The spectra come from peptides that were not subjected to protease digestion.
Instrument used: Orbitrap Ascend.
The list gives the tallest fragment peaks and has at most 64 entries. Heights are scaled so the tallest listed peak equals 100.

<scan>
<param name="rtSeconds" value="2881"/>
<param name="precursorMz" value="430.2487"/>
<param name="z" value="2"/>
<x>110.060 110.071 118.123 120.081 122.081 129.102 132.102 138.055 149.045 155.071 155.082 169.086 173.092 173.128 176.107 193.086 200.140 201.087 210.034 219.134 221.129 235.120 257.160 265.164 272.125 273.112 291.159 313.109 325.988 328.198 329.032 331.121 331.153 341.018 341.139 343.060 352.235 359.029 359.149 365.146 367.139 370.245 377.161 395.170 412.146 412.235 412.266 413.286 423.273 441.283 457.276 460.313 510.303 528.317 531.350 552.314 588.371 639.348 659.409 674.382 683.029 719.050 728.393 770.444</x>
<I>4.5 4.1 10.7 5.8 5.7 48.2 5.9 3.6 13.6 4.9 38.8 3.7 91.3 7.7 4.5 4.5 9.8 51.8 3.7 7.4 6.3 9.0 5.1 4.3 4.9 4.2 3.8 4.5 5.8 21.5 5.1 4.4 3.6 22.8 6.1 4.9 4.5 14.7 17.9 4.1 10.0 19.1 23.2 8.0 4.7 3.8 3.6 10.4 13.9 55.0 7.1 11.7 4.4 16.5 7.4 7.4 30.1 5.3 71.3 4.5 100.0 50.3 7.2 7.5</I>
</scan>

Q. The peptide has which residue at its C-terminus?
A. It is leucine or isoleucine (L/I).

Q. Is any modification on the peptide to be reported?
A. No reportable modification.

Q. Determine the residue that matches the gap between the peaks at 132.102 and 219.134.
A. The gap comes to 87.032. The residue that fits is serine (S), residue mass 87.032.

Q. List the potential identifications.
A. AEAGAKISI
How sure: confident, 99%
Alternatives: none

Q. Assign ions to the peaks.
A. 132.102 -> y1 | 219.134 -> y2 | 460.313 -> y4 | 531.350 -> y5 | 588.371 -> y6 | 659.409 -> y7 | 201.087 -> b2 | 272.125 -> b3 | 728.393 -> b8 | 770.444 -> y8-H2O | 173.092 -> a2 | 257.160 -> int. GAK | 328.198 -> int. AGAK | 370.245 -> int. GAKI

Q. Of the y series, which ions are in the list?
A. y1, y2, y4, y5, y6 and y7.

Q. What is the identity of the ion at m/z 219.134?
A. The signal at m/z 219.134 is annotated y2: the last 2 residues (SI), charge 1+.